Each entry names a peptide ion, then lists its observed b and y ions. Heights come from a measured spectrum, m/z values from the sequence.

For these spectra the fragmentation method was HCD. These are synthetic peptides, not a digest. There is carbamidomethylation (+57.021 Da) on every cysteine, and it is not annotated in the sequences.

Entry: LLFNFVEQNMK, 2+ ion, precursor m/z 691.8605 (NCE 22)
147.1128 [10] <y1>; 227.1754 [86] <b2>; 278.1533 [8] <y2>;
374.2438 [21] <b3>; 392.1962 [17] <y3>; 488.2867 [22] <b4>;
505.2422 [5] <y8^2>; 520.2548 [24] <y4>; 578.7764 [91] <y9^2>;
635.3552 [27] <b5>; 649.2974 [67] <y5>; 734.4236 [12] <b6>;
748.3658 [90] <y6>; 863.4662 [3] <b7>; 895.4342 [55] <y7>;
991.5247 [4] <b8>; 1009.4772 [70] <y8>; 1105.5676 [4] <b9>;
1156.5455 [100] <y9>; 1236.6082 [4] <b10>; 1269.6296 [5] <y10>

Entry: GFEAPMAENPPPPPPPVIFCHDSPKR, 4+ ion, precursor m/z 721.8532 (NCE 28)
175.1190 [10] <y1>; 205.0972 [98] <b2>; 334.1397 [80] <b3>;
370.1959 [1] <y6^2>; 400.2667 [2] <y3>; 405.1768 [38] <b4>;
450.2112 [2] <y7^2>; 484.9187 [1] <y12^3>; 487.2987 [15] <y4>;
502.2296 [5] <b5>; 517.2697 [4] <y13^3>; 523.7454 [4] <y8^2>;
549.6205 [12] <y14^3>; 580.2875 [3] <y9^2>; 581.9715 [34] <y15^3>;
602.3256 [3] <y5>; 633.2701 [4] <b6>; 646.6733 [96] <y17^3>;
678.3481 [10] <y11^2>; 684.6876 [3] <y18^3>; 726.8745 [28] <y12^2>;
739.3846 [3] <y6>; 775.4008 [62] <y13^2>; 823.9272 [86] <y14^2>;
827.4120 [51] <y22^3>; 851.0910 [12] <y23^3>; 872.4536 [100] <y15^2>;
899.4152 [4] <y7>; 920.9800 [73] <y16^2>; 947.3928 [23] <b9>;
969.5063 [58] <y17^2>; 1026.5278 [5] <y18^2>; 1044.4456 [3] <b10>;
1046.4836 [4] <y8>; 1126.5676 [2] <y20^2>; 1159.5677 [2] <y9>;
1258.6361 [2] <y10>; 1355.6888 [5] <y11>; 1452.7416 [7] <y12>;
1549.7944 [2] <y13>; 1646.8472 [2] <y14>

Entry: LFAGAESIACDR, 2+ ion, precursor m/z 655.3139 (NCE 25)
175.1190 [4] <y1>; 261.1598 [70] <b2>; 290.1459 [4] <y2>;
332.1969 [20] <b3>; 389.2183 [6] <b4>; 425.6898 [1] <y7^2>;
450.1765 [12] <y3>; 460.2554 [11] <b5>; 461.2084 [1] <y8^2>;
489.7191 [1] <y9^2>; 521.2137 [38] <y4>; 525.2377 [27] <y10^2>;
589.2980 [10] <b6>; 598.7719 [16] <y11^2>; 634.2977 [15] <y5>;
676.3301 [5] <b7>; 721.3298 [48] <y6>; 789.4141 [3] <b8>;
850.3723 [47] <y7>; 860.4512 [2] <b9>; 921.4095 [16] <y8>;
978.4309 [61] <y9>; 1049.4680 [100] <y10>; 1135.5088 [1] <b11>;
1196.5365 [5] <y11>

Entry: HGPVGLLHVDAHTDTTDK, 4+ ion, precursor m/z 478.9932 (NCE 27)
147.1128 [62] <y1>; 195.0876 [39] <b2>; 262.1397 [10] <y2>;
281.1608 [13] <b6^2>; 337.7029 [9] <b7^2>; 340.6585 [18] <y6^2>;
406.2323 [50] <b8^2>; 409.1880 [13] <y7^2>; 411.8878 [37] <b12^3>;
413.8582 [76] <y11^3>; 444.7065 [72] <y8^2>; 448.2303 [34] <b5>;
455.7665 [18] <b9^2>; 464.2351 [24] <y4>; 483.9126 [27] <b14^3>;
502.2200 [15] <y9^2>; 513.2800 [100] <b10^2>; 517.5952 [9] <b15^3>;
548.7985 [45] <b11^2>; 551.7542 [50] <y10^2>; 561.3143 [81] <b6>;
573.6284 [32] <y16^3>; 579.2620 [24] <y5>; 589.6201 [75] <b17^3>;
592.6356 [37] <y17^3>; 617.3280 [10] <b12^2>; 620.2836 [85] <y11^2>;
674.3984 [61] <b7>; 676.8257 [18] <y12^2>; 680.3098 [57] <y6>;
725.3653 [11] <b14^2>; 761.8784 [28] <y14^2>; 811.4127 [20] <y15^2>;
1003.4327 [10] <y9>

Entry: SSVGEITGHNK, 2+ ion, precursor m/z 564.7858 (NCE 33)
147.1128 [5] <y1>; 175.0713 [24] <b2>; 261.1557 [16] <y2>;
274.1397 [2] <b3>; 331.1612 [5] <b4>; 335.1876 [2] <y6^2>;
398.2146 [13] <y3>; 399.7089 [2] <y7^2>; 428.2196 [11] <y8^2>;
455.2361 [20] <y4>; 460.2038 [5] <b5>; 477.7538 [10] <y9^2>;
521.2698 [4] <y10^2>; 556.2838 [42] <y5>; 573.2878 [1] <b6>;
669.3679 [35] <y6>; 798.4105 [17] <y7>; 855.4319 [100] <y8>;
954.5003 [19] <y9>

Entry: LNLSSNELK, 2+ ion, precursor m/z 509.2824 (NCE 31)
147.1128 [9] <y1>; 228.1343 [95] <b2>; 260.1969 [16] <y2>;
339.1768 [1] <y6^2>; 341.2183 [7] <b3>; 389.2395 [5] <y3>;
395.7189 [1] <y7^2>; 428.2504 [1] <b4>; 590.3144 [50] <y5>;
677.3464 [100] <y6>; 758.3679 [1] <b7>; 790.4305 [97] <y7>;
904.4734 [45] <y8>

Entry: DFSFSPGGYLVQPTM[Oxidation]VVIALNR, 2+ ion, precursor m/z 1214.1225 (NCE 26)
175.1190 [3] <y1>; 263.1026 [2] <b2>; 289.1619 [10] <y2>;
350.1347 [7] <b3>; 402.2459 [7] <y3>; 473.2831 [25] <y4>;
584.2351 [9] <b5>; 586.3671 [13] <y5>; 685.4355 [9] <y6>;
784.5040 [6] <y7>; 795.3308 [3] <b8>; 922.5085 [100] <y17^2>;
958.3941 [11] <b9>; 966.0246 [25] <y18^2>; 1032.5870 [2] <y9>;
1039.5588 [2] <y19^2>; 1071.4781 [13] <b10>; 1129.6398 [79] <y10>;
1170.5466 [14] <b11>; 1257.6984 [65] <y11>; 1298.6052 [14] <b12>;
1356.7667 [30] <y12>; 1469.8508 [22] <y13>; 1632.9142 [2] <y14>;
1746.9572 [2] <y16>; 1844.0099 [20] <y17>

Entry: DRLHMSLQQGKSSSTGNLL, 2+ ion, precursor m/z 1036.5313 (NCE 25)
272.1353 [3] <b2>; 385.2194 [7] <b3>; 416.2504 [3] <y4>;
522.2783 [12] <b4>; 604.3301 [3] <y6>; 653.3188 [15] <b5>;
691.3539 [7] <b12^2>; 691.3621 [7] <y7>; 778.3859 [11] <b14^2>;
778.3941 [11] <y8>; 828.9097 [11] <b15^2>; 853.4349 [17] <b7>;
857.4205 [10] <b16^2>; 914.4420 [49] <b17^2>; 963.5106 [16] <y10>;
970.9840 [100] <b18^2>; 979.0178 [55] <y18^2>; 981.4935 [19] <b8>;
1091.5691 [6] <y11>; 1109.5520 [16] <b9>; 1166.5735 [3] <b10>;
1219.6277 [5] <y12>; 1294.6685 [11] <b11>

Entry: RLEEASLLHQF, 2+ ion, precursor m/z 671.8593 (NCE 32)
166.0863 [9] <y1>; 294.1448 [11] <y2>; 399.2350 [3] <b3>;
431.2037 [21] <y3>; 456.7611 [1] <b8^2>; 525.2905 [29] <b9^2>;
528.2776 [4] <b4>; 544.2878 [3] <y4>; 589.3198 [35] <b10^2>;
599.3148 [2] <b5>; 686.3468 [9] <b6>; 799.4308 [38] <b7>;
912.5149 [100] <b8>; 1049.5739 [29] <b9>

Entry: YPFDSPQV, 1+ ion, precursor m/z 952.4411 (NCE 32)
246.1448 [12] <y2>; 261.1234 [25] <b2>; 343.1976 [100] <y3>;
408.1918 [10] <b3>; 430.2296 [13] <y4>; 523.2188 [28] <b4>;
610.2507 [33] <b5>; 789.3777 [19] <y7>; 835.3621 [10] <b7>

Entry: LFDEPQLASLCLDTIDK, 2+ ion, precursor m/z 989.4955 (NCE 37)
147.1128 [26] <y1>; 261.1598 [59] <b2>; 262.1397 [77] <y2>;
375.2238 [28] <y3>; 376.1867 [100] <b3>; 476.2715 [68] <y4>;
505.2293 [14] <b4>; 591.2985 [43] <y5>; 602.2820 [3] <b5>;
704.3825 [29] <y6>; 730.3406 [5] <b6>; 737.3845 [4] <y13^2>;
843.4247 [2] <b7>; 864.4131 [44] <y7>; 914.4618 [1] <b8>;
977.4972 [19] <y8>; 1064.5293 [43] <y9>; 1135.5664 [41] <y10>;
1248.6504 [23] <y11>; 1376.7090 [4] <y12>; 1473.7617 [15] <y13>;
1602.8043 [1] <y14>; 1717.8313 [1] <y15>

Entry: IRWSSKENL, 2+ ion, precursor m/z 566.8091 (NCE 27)
132.1019 [4] <y1>; 246.1448 [23] <y2>; 270.1924 [10] <b2>;
375.1874 [8] <y3>; 444.2403 [22] <b7^2>; 456.2718 [3] <b3>;
501.2618 [47] <b8^2>; 503.2824 [3] <y4>; 510.2671 [100] <y8^2>;
543.3038 [9] <b4>; 590.3144 [4] <y5>; 630.3358 [14] <b5>;
677.3464 [3] <y6>; 758.4308 [35] <b6>; 863.4258 [10] <y7>;
887.4734 [41] <b7>

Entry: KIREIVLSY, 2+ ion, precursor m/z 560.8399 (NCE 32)
182.0812 [76] <y1>; 242.1863 [1] <b2>; 264.1686 [1] <b4^2>;
269.1132 [100] <y2>; 320.7107 [7] <b5^2>; 370.2449 [27] <b6^2>;
382.1973 [5] <y3>; 398.2874 [4] <b3>; 426.7869 [27] <b7^2>;
470.3029 [25] <b8^2>; 481.2657 [1] <y4>; 527.3300 [6] <b4>;
640.4141 [25] <b5>; 739.4825 [85] <b6>; 852.5665 [89] <b7>;
879.4935 [6] <y7>; 939.5986 [22] <b8>; 992.5775 [5] <y8>

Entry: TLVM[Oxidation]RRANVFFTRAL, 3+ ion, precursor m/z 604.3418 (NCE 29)
132.1019 [100] <y1>; 203.1390 [71] <y2>; 215.1390 [98] <b2>;
377.7159 [11] <y6^2>; 387.2262 [24] <b6^2>; 460.2878 [25] <y4>;
479.7662 [21] <b8^2>; 597.8408 [20] <y10^2>; 602.8346 [26] <b10^2>;
607.3562 [91] <y5>; 675.8913 [18] <y11^2>; 676.3688 [32] <b11^2>;
726.8926 [27] <b12^2>; 754.4246 [94] <y6>; 853.4930 [25] <y7>;
1038.5731 [14] <y9>